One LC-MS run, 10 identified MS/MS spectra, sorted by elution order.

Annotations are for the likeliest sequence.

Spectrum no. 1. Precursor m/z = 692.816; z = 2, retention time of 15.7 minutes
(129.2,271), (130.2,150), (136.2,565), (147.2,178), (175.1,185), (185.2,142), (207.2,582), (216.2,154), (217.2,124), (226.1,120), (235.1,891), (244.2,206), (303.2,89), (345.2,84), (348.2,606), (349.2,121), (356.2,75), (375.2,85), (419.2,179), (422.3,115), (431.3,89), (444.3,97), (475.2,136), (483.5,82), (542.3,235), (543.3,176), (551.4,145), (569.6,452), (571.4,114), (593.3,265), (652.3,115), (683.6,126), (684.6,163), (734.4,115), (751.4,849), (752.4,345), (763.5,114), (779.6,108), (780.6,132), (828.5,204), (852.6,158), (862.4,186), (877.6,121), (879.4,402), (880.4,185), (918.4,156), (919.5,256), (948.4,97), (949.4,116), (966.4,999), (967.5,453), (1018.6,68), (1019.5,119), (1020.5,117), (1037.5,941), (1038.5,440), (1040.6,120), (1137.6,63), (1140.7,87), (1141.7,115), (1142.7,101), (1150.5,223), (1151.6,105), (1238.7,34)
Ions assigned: 175.1: y1 +R, 422.3: y4 +SCG, 593.3: y6 +GN, 751.4: y8 +GT, 879.4: y9 +Q, 966.4: y10 +S, 1037.5: y11 +A, 1150.5: y12 +I, 235.1: b2 +SF, 348.2: b3 +I, 419.2: b4 +A, 948.4: y10-H2O, 949.4: y10-NH3, 207.2: a2, 752.4: y8 isotope, 880.4: y9 isotope, 967.5: y10 isotope, 1038.5: y11 isotope, 1151.6: y12 isotope
Peptide: SFIASQGTGNSCGR
Assignment confidence: 99%
Modified residues: none
Intensity explained: 54%
Residues the ladder does not order: S1-F2, G7-T8, G9-N10, S11-G13

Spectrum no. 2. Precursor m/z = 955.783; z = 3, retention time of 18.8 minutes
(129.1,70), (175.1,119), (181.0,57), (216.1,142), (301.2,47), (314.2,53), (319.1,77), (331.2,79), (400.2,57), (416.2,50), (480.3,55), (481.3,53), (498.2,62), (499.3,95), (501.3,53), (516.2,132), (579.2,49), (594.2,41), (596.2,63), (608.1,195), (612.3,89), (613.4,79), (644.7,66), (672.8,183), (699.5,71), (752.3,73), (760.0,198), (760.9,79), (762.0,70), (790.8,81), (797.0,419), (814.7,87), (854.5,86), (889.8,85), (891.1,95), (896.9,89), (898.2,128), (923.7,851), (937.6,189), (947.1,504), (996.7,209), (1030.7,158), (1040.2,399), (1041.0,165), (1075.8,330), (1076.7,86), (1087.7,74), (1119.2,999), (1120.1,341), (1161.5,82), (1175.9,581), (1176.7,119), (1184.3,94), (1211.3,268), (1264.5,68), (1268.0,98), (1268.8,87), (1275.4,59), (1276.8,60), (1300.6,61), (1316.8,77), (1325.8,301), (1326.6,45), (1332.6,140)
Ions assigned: 1030.7: y10, 501.3: y15+++, 996.7: y20++, 1040.2: y21++ +S, 1075.8: y22++ +A, 1119.2: y23++ +S, 1175.9: y24++ +L, 1211.3: y25++ +A, 1268.0: y26++ +N, 1325.8: y27++ +D, 216.1: b2 +SQ, 331.2: b3 +D, 516.2: b5 +NA, 790.8: b16++, 854.5: b18++ +AG, 947.1: b20++ +KG, 129.1: y1-H2O, 1316.8: y27-H2O++, 314.2: b3-NH3, 498.2: b5-H2O, 499.3: b5-NH3, 612.3: b6-NH3, 1161.5: b25-H2O++
Peptide: SQDNALSASSETSSTLAGKGASSDSEHLK
Assignment confidence: 90%
Modified residues: none
Intensity explained: 50%
Residues the ladder does not order: S1-Q2, S10-S14, T15-L16, A17-G18, A21-K29

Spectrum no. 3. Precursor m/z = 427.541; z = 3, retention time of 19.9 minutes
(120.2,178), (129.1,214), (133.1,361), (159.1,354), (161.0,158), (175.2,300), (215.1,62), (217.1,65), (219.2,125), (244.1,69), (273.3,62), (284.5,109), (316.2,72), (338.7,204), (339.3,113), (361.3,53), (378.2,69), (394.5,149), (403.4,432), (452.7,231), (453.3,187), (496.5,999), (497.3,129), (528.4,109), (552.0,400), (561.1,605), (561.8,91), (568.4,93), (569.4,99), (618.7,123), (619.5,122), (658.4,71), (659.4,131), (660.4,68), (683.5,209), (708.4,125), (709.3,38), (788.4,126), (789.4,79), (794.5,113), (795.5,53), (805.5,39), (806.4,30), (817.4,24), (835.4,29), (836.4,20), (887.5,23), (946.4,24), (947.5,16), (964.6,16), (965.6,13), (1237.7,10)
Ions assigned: 175.2: y1 +R, 273.3: y4++ +TLR, 338.7: y5++ +M, 805.5: y6 +E, 403.4: y6++, 452.7: y7++ +V, 496.5: y8++ +S, 561.1: y9++ +E, 161.0: b2 +GC, 528.4: y4-NH3, 658.4: y5-H2O, 659.4: y5-NH3, 788.4: y6-NH3, 394.5: y6-H2O++, 887.5: y7-NH3, 552.0: y9-H2O++, 133.1: a2, 660.4: y5-NH3 isotope, 789.4: y6-NH3 isotope
Peptide: GCESVEMTLRR
Assignment confidence: 99%
Modified residues: none
Intensity explained: 60%
Residues the ladder does not order: G1-C2, T8-R10

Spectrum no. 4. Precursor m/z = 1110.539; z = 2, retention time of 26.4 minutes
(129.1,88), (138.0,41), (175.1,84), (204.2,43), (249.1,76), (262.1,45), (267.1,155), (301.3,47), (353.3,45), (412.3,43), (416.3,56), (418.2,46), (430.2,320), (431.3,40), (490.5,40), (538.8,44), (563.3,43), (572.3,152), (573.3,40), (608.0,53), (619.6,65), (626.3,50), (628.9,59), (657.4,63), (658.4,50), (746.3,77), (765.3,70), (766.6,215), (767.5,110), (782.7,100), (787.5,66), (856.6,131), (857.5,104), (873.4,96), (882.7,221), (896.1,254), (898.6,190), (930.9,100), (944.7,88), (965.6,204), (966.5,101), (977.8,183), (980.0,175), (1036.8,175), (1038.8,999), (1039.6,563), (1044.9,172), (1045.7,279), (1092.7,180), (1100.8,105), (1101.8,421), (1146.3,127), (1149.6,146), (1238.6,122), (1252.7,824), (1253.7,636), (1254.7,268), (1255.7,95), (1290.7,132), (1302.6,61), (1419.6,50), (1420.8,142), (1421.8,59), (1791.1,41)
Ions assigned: 175.1: y1 +R, 262.1: y2 +S, 418.2: y4 +GV, 572.3: y6 +PG, 965.6: y10, 1149.6: y12 +PS, 1420.8: y15 +PSS, 1791.1: y19, 896.1: y19++, 977.8: y20++ +Y, 267.1: b2 +EH, 430.2: b3 +Y, 626.3: b5 +PV, 873.4: b17++, 980.0: b20++ +GGV, 249.1: b2-H2O, 412.3: b3-H2O, 1101.8: parent-H2O++, 431.3: b3 isotope, 573.3: y6 isotope, 1421.8: y15 isotope
Peptide: EHYPVSSPSSPSPPAQPGGVSR
Assignment confidence: 99%
Modified residues: none
Intensity explained: 28%
Residues the ladder does not order: E1-H2, P4-V5, P8-S10, P11-S12, P13-Q16, G19-V20

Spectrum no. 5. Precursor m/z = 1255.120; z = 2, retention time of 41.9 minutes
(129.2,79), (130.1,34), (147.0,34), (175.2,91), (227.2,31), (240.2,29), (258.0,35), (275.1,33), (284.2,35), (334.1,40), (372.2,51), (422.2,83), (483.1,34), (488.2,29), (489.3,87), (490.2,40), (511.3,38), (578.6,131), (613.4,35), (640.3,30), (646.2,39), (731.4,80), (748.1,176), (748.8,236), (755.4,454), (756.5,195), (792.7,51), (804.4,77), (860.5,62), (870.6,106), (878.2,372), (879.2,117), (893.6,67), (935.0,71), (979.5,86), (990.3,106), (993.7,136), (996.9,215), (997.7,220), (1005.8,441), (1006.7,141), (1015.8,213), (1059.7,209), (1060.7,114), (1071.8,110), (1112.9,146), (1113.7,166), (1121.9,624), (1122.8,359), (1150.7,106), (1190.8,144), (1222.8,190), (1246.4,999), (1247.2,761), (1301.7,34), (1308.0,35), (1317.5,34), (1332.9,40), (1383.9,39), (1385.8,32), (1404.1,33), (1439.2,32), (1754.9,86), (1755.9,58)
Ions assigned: 175.2: y1 +R, 489.3: y5, 731.4: y7 +LE, 860.5: y8 +E, 893.6: y16++, 993.7: y18++ +AE, 1190.8: y21++ +KHE, 258.0: b2 +EK, 1222.8: b10, 1385.8: y13-NH3, 240.2: b2-H2O, 1246.4: parent-H2O++
Peptide: EKHEAEVQRDNLAEELESVAGR
Assignment confidence: 90%
Modified residues: none
Intensity explained: 22%
Residues the ladder does not order: H3-E4, A5-E6, V7-D10, N11-E14, L16-E17, S18-G21

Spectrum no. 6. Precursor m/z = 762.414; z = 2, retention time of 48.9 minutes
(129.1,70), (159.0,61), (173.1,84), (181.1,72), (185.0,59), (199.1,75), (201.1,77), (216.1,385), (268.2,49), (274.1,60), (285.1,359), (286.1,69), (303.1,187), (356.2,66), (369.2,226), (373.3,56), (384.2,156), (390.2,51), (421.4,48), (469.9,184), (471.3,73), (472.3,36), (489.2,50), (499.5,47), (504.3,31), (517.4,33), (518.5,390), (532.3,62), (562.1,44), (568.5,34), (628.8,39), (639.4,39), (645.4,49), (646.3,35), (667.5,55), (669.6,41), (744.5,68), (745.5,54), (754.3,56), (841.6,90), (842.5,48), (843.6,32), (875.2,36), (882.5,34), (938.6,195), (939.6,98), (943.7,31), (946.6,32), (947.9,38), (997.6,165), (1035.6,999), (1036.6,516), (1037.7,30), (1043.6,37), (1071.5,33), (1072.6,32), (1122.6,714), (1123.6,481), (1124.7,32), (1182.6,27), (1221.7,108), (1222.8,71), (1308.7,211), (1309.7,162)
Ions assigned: 369.2: y3 +PPR, 532.3: y4 +Y, 645.4: y5 +L, 744.5: y6 +V, 841.6: y7 +P, 421.4: y7++, 938.6: y8 +P, 469.9: y8++, 1035.6: y9 +P, 518.5: y9++, 1122.6: y10 +S, 1221.7: y11 +V, 1308.7: y12 +S, 216.1: b2 +SQ, 303.1: b3 +S, 489.2: b5 +VS, 199.1: b2-NH3, 285.1: b3-H2O, 384.2: b4-H2O, 471.3: b5-H2O, 842.5: y7 isotope, 939.6: y8 isotope, 1036.6: y9 isotope, 1123.6: y10 isotope, 1222.8: y11 isotope, 1309.7: y12 isotope
Peptide: SQSVSPPPVLYPPR
Assignment confidence: 99%
Modified residues: none
Intensity explained: 76%
Residues the ladder does not order: S1-Q2, P12-R14

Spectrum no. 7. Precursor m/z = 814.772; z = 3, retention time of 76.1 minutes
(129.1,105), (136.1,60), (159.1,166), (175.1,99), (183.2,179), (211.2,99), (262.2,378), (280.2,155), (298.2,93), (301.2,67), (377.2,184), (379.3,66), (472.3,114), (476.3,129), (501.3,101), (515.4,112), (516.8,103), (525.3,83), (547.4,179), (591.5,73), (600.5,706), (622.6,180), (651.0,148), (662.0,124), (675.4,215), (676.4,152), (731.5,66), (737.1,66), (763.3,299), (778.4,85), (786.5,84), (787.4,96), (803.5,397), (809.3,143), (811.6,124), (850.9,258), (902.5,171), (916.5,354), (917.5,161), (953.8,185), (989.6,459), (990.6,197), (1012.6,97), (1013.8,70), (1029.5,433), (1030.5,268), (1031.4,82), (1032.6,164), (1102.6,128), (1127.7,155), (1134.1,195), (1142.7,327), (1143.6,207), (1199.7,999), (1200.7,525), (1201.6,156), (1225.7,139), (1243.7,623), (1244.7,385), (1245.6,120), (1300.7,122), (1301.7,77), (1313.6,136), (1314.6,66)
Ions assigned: 175.1: y1 +R, 262.2: y2 +S, 377.2: y3 +D, 476.3: y4 +V, 547.4: y5 +A, 675.4: y6 +Q, 803.5: y7 +Q, 902.5: y8 +V, 989.6: y9 +S, 1102.6: y10 +L, 1199.7: y11 +P, 600.5: y11++, 1300.7: y12 +T, 651.0: y12++, 301.2: b5++, 787.4: b7 +GE, 916.5: b8 +E, 1029.5: b9 +I, 515.4: b9++, 1142.7: b10 +L, 1243.7: b11 +T, 622.6: b11++, 786.5: y7-NH3, 591.5: y11-H2O++, 1012.6: b9-NH3, 1225.7: b11-H2O, 662.0: b12-H2O++, 811.6: b15-H2O++, 917.5: b8 isotope, 990.6: y9 isotope, 1013.8: b9-NH3 isotope, 1030.5: b9 isotope, 1143.6: b10 isotope, 1200.7: y11 isotope, 1244.7: b11 isotope, 1301.7: y12 isotope
Peptide: SMILRGEEILTPLSVQQAVDSR
Assignment confidence: 99%
Modified residues: none
Intensity explained: 71%
Residues the ladder does not order: S1-R5, G6-E7

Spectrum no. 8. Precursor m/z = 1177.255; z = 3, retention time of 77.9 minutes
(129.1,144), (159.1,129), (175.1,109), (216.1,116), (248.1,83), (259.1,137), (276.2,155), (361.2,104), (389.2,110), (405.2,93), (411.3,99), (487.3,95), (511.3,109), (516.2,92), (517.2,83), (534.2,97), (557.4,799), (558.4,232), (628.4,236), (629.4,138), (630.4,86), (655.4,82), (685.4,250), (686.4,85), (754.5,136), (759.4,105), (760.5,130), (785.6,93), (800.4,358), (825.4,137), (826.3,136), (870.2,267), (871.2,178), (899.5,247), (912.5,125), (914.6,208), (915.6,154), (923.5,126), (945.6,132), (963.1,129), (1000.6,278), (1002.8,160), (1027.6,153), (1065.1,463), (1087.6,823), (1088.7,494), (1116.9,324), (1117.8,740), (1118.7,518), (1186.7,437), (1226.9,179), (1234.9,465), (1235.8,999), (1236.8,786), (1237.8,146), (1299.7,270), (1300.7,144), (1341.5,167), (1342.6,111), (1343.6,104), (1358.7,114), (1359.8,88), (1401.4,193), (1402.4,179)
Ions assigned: 389.2: y3 +LEK, 557.4: y5 +PA, 628.4: y6 +A, 685.4: y7 +G, 800.4: y8 +D, 899.5: y9 +V, 1000.6: y10 +T, 1087.6: y11 +S, 1186.7: y12 +V, 1299.7: y13 +L, 405.2: b3 +QFE, 534.2: b4 +E, 759.4: b6 +PK, 945.6: b8 +GE, 1358.7: b12, 923.5: b17++, 129.1: y1-H2O, 1234.9: y25-H2O++, 516.2: b4-H2O, 914.6: b17-H2O++, 248.1: a2, 259.1: b2-NH3 or y2-NH3, 276.2: y2 or b2, 159.1: imm(W), 558.4: y5 isotope, 686.4: y7 isotope, 1088.7: y11 isotope, 1300.7: y13 isotope, 1359.8: b12 isotope
Peptide: QFEEPKGEVGWASQSQGLGSQLVSTVDGAPALEK
Assignment confidence: 99%
Modified residues: none
Intensity explained: 47%
Residues the ladder does not order: Q1-E3, P5-K6, G7-E8, V9-A12, S13-G17, L18-Q21, P30-A31, L32-K34

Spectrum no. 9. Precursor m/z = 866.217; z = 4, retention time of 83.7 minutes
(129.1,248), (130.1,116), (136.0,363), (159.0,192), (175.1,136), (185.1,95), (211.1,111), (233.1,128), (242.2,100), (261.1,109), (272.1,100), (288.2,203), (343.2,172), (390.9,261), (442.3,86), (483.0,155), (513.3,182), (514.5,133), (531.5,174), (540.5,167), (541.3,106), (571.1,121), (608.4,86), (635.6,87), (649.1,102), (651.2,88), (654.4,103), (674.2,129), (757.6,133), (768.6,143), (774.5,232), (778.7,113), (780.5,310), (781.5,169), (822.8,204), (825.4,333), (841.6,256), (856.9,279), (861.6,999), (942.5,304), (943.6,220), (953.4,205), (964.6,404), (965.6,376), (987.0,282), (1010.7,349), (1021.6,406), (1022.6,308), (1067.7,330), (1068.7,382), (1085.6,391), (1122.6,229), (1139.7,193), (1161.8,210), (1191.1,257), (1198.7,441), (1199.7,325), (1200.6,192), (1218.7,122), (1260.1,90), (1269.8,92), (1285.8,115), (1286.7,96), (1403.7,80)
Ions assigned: 175.1: y1 +R, 272.1: y2 +P, 343.2: y3 +A, 442.3: y4 +V, 513.3: y5 +A, 780.5: y8 +PGL, 390.9: y8++, 964.6: y10 +PS, 483.0: y10++, 1021.6: y11 +G, 1122.6: y12 +T, 1285.8: y13 +Y, 856.9: y17++, 1085.6: b11, 1198.7: b12 +L, 608.4: y6-H2O, 211.1: b2-NH3, 1161.8: b22-H2O++, 825.4: b16++ or b8-NH3, 136.0: imm(Y), 781.5: y8 isotope, 1022.6: y11 isotope, 1199.7: b12 isotope, 1286.7: y13 isotope
Peptide: ARPELTSSEGGLPLLQTQGLQYTGPSPGLAVAPR
Assignment confidence: 90%
Modified residues: none
Intensity explained: 42%
Residues the ladder does not order: A1-G11, P13-T17, Q18-Q21, P25-S26, P27-L29

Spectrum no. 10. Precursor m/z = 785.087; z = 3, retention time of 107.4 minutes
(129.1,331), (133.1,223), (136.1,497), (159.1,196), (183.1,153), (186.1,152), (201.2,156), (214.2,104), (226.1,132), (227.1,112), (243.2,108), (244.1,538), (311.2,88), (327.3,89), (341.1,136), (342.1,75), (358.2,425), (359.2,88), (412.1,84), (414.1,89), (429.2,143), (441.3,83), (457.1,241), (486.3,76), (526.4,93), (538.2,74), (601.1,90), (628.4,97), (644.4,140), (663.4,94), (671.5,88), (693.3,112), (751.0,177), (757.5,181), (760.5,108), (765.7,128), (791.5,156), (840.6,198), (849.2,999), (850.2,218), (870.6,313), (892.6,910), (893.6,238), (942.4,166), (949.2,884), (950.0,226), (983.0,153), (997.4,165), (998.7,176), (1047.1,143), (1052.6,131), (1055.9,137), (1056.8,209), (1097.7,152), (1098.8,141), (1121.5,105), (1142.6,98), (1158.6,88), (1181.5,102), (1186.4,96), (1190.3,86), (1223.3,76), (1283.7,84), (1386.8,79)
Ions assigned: 644.4: y5, 757.5: y6 +L, 870.6: y7 +L, 1097.7: y9 +NL, 1283.7: y10 +W, 1386.8: y11 +C, 751.0: y12++ +N, 849.2: y14++ +PV, 892.6: y15++ +S, 949.2: y16++ +L, 998.7: y17++ +V, 1055.9: y18++ +N, 244.1: b2 +DQ, 358.2: b3 +N, 457.1: b4 +V, 226.1: b2-H2O, 341.1: b3-NH3, 1052.6: b10-H2O, 429.2: a4, 159.1: imm(W), 359.2: b3 isotope
Peptide: DQNVLSPVNCWNLLLNQVKR
Assignment confidence: 99%
Modified residues: none
Intensity explained: 51%
Residues the ladder does not order: D1-Q2, P7-V8, N12-L13, N16-R20

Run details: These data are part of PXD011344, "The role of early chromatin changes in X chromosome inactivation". The biological source of the sample is Mus musculus. Recorded for this sample: strain: TX1072 female embryonic stem cell line or derived clone; material: embryonic stem cell nuclear extract; extract: anti-FLAG immunoprecipitation, on-bead digest. The peptides result from digestion with trypsin. Note that the data were acquired on Orbitrap Fusion with HCD fragmentation. Expect fragment mass errors of up to 0.5 m/z.